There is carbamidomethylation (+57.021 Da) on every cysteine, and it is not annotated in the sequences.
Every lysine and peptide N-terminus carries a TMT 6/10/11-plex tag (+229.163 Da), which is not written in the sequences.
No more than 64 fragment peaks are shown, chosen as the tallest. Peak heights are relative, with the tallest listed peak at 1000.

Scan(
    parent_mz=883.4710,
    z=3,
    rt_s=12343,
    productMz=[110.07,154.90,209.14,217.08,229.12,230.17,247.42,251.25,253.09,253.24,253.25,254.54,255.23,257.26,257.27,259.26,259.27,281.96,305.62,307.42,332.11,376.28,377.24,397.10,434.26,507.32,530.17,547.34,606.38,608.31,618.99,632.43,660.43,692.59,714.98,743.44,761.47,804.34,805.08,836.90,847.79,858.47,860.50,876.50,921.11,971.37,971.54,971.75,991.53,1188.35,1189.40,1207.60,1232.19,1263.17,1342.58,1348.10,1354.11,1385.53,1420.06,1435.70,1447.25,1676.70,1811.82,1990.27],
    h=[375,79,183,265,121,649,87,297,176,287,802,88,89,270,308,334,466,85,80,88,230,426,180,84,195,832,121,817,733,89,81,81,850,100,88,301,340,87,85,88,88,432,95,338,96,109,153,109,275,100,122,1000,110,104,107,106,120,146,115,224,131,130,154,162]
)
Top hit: FGLITDDTDVEELIDHVMK (confidence 0.90)
Formula: C112[13C]8H192N24[15N]2O38S | Calculated mass: 2647.3821 Da | Matched intensity: 56% | Bonds covered: 13 of 18 | Organism: Mytilus galloprovincialis | Neutral mass: 2647.391 Da | Residues the ladder does not order: T8-D9, V10-I14
Ion assignments: y1 (376.28) | y2 (507.32) | y3 (606.38) | y4 (743.44) | y5 (858.47) | b1 (377.24) | b2 (434.26) | b3 (547.34) | b4 (660.43) | b5 (761.47) | b6 (876.50) | b7 (991.53) | b9 (1207.60) | a4 (632.43) | TD internal (217.08) | VE internal (229.12) | DH internal (253.09) | TDD internal (332.11) | H immonium (110.07) | intact tag (230.17)

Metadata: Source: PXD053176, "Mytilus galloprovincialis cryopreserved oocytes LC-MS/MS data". The biological material was derived from Mytilus galloprovincialis. The sample: material: oocytes; multiplexed conditions: seawater control, DMSO 1.5 M, ethylene glycol 1.5 M, each cryoprotectant with flash freezing or monitored slow freezing; fraction: 5. The peptides result from digestion with trypsin. The instrument used was LTQ Orbitrap Elite.